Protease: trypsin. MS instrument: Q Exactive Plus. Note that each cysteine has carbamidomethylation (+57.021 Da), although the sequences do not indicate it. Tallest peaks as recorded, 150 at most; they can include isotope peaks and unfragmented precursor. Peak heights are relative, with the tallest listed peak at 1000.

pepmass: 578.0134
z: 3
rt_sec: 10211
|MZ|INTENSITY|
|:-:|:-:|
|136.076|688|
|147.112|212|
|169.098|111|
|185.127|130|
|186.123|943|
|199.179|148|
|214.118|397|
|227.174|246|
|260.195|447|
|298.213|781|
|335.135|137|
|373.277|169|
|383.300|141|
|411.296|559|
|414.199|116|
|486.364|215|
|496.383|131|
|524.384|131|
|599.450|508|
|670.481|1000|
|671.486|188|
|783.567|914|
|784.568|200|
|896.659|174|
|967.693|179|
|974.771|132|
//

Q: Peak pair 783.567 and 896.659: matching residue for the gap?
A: The gap amounts to 113.092; the matching residue is leucine or isoleucine (L/I) at residue mass 113.084.

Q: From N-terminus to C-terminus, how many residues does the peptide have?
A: The peptide is 16 residues long.

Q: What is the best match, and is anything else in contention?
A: NVEATSYALLALLLLK 99%

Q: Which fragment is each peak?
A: 670.481 -> y6; 186.123 -> a2; 783.567 -> y7; 298.213 -> internal-ALL; 136.076 -> imm. Y; 411.296 -> internal-LLAL; 599.450 -> y5; 260.195 -> y2; 214.118 -> b2; 227.174 -> internal-LL; 486.364 -> y4; 147.112 -> y1; 784.568 -> y7 isotope; 671.486 -> y6 isotope; 967.693 -> y9; 896.659 -> y8; 373.277 -> y3; 199.179 -> internal-LL-CO; 185.127 -> internal-AL; 414.199 -> b4

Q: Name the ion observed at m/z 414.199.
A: Ion b4 is the peak at m/z 414.199: the first 4 residues (NVEA), charge 1+.

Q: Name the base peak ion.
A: The signal at m/z 670.481 is annotated y6: the last 6 residues (ALLLLK), charge 1+.

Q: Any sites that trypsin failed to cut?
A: None were missed.